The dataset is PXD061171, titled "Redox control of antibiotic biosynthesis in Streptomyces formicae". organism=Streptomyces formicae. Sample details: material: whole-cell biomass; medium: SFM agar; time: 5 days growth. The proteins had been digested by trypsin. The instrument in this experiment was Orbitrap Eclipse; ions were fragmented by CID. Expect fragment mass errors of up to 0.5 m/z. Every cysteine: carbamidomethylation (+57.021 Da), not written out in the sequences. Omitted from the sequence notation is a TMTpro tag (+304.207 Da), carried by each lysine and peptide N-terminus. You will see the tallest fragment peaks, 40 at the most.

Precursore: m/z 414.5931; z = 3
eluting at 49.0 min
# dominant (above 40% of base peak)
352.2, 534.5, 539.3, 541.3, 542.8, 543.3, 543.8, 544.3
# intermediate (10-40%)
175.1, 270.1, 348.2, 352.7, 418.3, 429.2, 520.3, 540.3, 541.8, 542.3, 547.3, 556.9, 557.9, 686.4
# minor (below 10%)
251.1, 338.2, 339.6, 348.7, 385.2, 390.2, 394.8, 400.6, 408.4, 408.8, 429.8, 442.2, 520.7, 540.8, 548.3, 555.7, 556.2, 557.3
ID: LERPGPLR
Confidence: near certain
PTMs: only the fixed ones
Molecular formula: C49[13C]7H97N15[15N]2O14
Explained intensity: 46%
Bonds covered: 6 of 7
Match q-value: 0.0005
Measured neutral mass: 1240.757 Da
Stretches of unproven order: P6-L7
Explained peaks:
352.2 b(3)^2
534.5 b(7)^2
539.3 y(5)
348.2 y(6)^2
270.1 y(5)^2 or y(2)-18
547.3 b(2)
175.1 y(1)
540.3 y(5) iso1
429.2 b(5)^2
418.3 b(1)
686.4 b(3)-17
408.8 precursor-18^3
442.2 y(4)
548.3 b(2) iso1
385.2 y(3)
390.2 a(1)
400.6 b(4)^2